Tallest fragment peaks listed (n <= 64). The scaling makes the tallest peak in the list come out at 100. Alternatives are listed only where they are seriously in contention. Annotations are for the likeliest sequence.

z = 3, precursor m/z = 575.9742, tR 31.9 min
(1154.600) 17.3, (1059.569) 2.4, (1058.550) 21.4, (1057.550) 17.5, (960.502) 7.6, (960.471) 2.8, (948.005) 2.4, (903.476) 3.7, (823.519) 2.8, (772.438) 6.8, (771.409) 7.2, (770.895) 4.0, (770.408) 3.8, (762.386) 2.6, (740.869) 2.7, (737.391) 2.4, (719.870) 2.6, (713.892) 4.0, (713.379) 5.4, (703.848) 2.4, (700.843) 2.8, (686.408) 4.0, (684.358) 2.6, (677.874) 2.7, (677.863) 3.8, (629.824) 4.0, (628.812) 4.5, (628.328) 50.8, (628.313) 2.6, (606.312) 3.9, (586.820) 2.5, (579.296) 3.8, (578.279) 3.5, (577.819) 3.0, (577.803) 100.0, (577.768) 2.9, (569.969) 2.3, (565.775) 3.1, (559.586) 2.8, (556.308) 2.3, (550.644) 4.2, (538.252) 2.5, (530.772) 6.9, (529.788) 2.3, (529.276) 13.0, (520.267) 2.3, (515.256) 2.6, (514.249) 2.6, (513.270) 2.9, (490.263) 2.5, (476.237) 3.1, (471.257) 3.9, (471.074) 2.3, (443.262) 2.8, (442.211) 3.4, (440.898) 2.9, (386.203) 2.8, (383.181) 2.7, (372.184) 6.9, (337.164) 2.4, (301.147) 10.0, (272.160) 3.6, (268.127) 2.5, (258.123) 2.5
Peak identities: 272.16 = int AVT, 301.15 = b3, 372.18 = b4, 386.20 = int NAVT, 443.26 = a5, 471.26 = b5, 520.27 = y10-H2O++, 529.28 = y10++, 569.97 = p-H2O+++, 577.80 = y11++, 628.33 = y12++, 677.86 = y13++, 713.38 = y14++, 770.41 = y15++, 772.44 = y7, 903.48 = y8, 960.50 = y9, 1057.55 = y10, 1058.55 = y10 iso1, 1154.60 = y11
Peptide call: SVNAVTPPGMSVRPEGK (confident, 99%)
PTMs: none; Molecular formula: C73H124N22O24S; Calculated monoisotopic mass: 1724.8880 Da; Intensity explained: 68%; Cleavages seen: 9 of 16; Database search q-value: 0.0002; Protein match: Ketoisovalerate oxidoreductase subunit VorA (NEF87_002289, A0ABY6HU73); Location: 209-225; Stretches of unproven order: S1-V2, S11-K17

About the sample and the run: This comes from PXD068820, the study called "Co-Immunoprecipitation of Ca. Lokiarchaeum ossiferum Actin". Origin (species): Candidatus Lokiarchaeum ossiferum. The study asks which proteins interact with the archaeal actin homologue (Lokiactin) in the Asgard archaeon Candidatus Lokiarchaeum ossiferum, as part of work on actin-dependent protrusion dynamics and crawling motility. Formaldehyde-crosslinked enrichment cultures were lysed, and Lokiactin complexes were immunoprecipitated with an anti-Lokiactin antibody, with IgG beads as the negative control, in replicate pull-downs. Recorded for this sample: material: formaldehyde-crosslinked cell lysate; treatment: IgG beads (control); extract: immunoprecipitation, on-bead digest. The sample was digested using trypsin. MS instrument: timsTOF HT.